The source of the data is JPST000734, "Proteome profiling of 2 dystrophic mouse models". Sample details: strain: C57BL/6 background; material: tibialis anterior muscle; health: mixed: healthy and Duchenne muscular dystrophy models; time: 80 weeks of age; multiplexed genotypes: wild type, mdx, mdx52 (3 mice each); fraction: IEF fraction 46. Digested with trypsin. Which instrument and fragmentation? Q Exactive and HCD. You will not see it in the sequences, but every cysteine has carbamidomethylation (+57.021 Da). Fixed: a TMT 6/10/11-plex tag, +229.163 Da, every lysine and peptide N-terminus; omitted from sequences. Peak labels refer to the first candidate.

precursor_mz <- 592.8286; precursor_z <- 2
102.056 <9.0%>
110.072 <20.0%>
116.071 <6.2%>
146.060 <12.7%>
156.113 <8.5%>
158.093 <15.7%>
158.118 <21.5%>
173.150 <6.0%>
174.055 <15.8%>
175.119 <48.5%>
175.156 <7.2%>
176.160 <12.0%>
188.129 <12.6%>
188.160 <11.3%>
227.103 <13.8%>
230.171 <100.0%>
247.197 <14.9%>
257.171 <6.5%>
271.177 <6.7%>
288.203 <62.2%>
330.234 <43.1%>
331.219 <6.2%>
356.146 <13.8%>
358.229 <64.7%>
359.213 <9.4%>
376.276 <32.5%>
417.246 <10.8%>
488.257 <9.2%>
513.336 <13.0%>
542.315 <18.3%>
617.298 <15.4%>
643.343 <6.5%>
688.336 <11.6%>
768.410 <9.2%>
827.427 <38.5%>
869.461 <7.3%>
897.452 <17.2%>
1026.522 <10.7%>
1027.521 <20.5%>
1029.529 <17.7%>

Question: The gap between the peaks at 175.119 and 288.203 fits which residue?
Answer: Measured gap 113.084 versus residue mass 113.084: a match to leucine or isoleucine (L/I).

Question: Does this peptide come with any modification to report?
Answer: No, nothing to report.

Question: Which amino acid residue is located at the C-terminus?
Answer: Arginine, written R.

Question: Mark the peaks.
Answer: 230.17 is whole tag | 358.23 is b1 | 288.20 is y2 | 175.12 is y1 | 330.23 is a1 | 827.43 is y7 | 542.32 is b3 | 897.45 is b6 | 158.09 is y1-17 | 356.15 is internal PEE | 227.10 is internal PE | 417.25 is y3 | 768.41 is b5 | 102.06 is imm. E | 869.46 is a6 | 271.18 is y2-17 | 643.34 is y5

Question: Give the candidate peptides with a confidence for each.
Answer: QPSPEELR
ID confidence: almost certain, 99%
Next best: none found